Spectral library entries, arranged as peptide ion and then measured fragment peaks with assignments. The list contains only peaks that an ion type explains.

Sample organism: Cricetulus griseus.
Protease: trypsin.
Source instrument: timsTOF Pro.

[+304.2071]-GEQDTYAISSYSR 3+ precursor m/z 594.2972
136.076 Th / 1000 = imm. Y
305.215 Th / 56 = intact tag
362.236 Th / 44 = b1
425.216 Th / 22 = y3
463.282 Th / 74 = a2
491.277 Th / 108 = b2
494.231 Th / 67 = y4-H2O
581.266 Th / 20 = y5-H2O
599.277 Th / 195 = y5
619.335 Th / 89 = b3
694.350 Th / 14 = y6-H2O
712.363 Th / 154 = y6
716.359 Th / 21 = b4-H2O
717.332 Th / 33 = b4-NH3
734.365 Th / 201 = b4
765.393 Th / 30 = y7-H2O
783.399 Th / 166 = y7
817.404 Th / 91 = b5-H2O
835.411 Th / 154 = b5
946.462 Th / 54 = y8
Confidence in the match: secure

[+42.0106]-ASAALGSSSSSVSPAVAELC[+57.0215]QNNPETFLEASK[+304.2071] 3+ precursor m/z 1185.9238
159.078 Th / 57 = internal SA
169.099 Th / 92 = internal PA
201.088 Th / 166 = b2
243.136 Th / 53 = internal EL
254.115 Th / 204 = b3-H2O
272.124 Th / 108 = b3
343.162 Th / 418 = b4
456.245 Th / 139 = b5
513.263 Th / 484 = b6
538.352 Th / 219 = y2
600.308 Th / 283 = b7
609.394 Th / 639 = y3
669.313 Th / 269 = b8-H2O
738.427 Th / 338 = y4
774.365 Th / 75 = b9
843.390 Th / 138 = b10-H2O
851.520 Th / 122 = y5
861.388 Th / 69 = b10
921.458 Th / 115 = y13²⁺
930.423 Th / 295 = b11-H2O
977.996 Th / 101 = y14²⁺
998.581 Th / 194 = y6
1078.033 Th / 135 = y16²⁺
1325.736 Th / 674 = y9
1841.908 Th / 174 = y13
2422.228 Th / 1000 = y19
2509.261 Th / 717 = y20
Confidence in the match: secure